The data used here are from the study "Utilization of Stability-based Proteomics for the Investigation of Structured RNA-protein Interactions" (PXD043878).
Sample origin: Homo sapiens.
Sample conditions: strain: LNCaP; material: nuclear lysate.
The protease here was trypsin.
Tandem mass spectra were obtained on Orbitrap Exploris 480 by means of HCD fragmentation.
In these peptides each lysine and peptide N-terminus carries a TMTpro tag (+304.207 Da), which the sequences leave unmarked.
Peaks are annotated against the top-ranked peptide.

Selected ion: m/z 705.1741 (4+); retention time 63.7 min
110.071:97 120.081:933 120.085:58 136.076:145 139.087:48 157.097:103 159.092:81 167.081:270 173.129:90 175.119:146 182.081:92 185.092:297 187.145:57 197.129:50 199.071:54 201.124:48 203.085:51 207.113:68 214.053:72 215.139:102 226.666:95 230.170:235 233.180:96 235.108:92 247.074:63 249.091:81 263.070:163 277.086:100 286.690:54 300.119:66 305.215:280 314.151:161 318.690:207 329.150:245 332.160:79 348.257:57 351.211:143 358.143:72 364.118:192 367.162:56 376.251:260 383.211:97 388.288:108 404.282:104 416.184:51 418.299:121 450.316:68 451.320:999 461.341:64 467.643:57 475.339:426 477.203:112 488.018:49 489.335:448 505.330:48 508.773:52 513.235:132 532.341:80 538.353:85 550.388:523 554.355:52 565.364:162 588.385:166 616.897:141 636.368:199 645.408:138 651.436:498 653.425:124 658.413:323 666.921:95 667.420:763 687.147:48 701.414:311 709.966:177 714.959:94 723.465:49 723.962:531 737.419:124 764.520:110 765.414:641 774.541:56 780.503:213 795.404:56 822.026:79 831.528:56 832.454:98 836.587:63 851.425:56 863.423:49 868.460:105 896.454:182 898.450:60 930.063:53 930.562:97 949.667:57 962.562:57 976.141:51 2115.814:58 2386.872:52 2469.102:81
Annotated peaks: y1 = 451.320 | y2 = 550.388 | y3 = 651.436 | y4 = 764.520 | b1 = 404.282 | b2 = 836.587 | b3 = 949.667 | b3++ = 475.339 | b5++ = 588.385 | b6++ = 616.897 | b7++ = 667.420 | b8++ = 723.962 | b9++ = 780.503 | b7-H2O++ = 658.413 | b8-H2O++ = 714.959 | b10-H2O++ = 822.026 | int DM[Oxidation]LT = 477.203 | tag ion = 305.215
Suggested sequence: VKIPEGTILTMDM[Oxidation]LTVK
Est. probability: 55%
Other contenders: VKIPEGTILTM[Oxidation]DMLTVK (40%)
The site of the modification is ambiguous.
Taxon: Homo sapiens
Observed mass: 2816.667 Da